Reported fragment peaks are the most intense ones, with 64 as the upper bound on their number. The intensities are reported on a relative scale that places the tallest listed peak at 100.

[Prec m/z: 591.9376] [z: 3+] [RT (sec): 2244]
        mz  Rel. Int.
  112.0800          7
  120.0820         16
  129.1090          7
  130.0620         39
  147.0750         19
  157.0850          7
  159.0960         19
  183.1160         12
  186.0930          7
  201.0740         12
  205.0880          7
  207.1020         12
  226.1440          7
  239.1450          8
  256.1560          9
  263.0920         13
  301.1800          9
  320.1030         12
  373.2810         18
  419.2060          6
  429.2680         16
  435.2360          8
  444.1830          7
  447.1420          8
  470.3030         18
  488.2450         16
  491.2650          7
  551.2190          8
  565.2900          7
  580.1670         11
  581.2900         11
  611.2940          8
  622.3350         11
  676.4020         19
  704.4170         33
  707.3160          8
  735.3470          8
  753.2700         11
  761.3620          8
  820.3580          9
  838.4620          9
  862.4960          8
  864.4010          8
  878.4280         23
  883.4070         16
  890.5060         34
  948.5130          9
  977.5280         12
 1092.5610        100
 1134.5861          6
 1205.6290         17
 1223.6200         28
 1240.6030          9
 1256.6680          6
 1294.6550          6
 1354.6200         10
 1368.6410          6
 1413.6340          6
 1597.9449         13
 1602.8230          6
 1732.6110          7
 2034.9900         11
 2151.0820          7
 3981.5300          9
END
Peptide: TLVRSFWSDMMDSAQ 99%
Calculated monoisotopic mass: 1772.7862 Da | Precursor mass error: +2.7 ppm | Intensity explained: 39% | Backbone bonds with an ion: 9 of 14 | Residues whose order the peaks leave open: T1-R4, S5-F6, S13-A14
Peak labels: 120.0820 (imm F), 147.0750 (y1), 159.0960 (imm W), 470.3030 (b4), 551.2190 (y5), 704.4170 (b6), 735.3470 (b12++), 862.4960 (a7), 890.5060 (b7), 977.5280 (b8), 1092.5610 (b9), 1205.6290 (b10-H2O), 1223.6200 (b10), 1354.6200 (b11)

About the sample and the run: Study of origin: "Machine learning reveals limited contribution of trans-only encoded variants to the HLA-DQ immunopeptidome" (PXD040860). Sample species: Homo sapiens. Digestion: none; peptides measured without protease treatment. The mass spectrometer used for acquisition was TripleTOF 5600.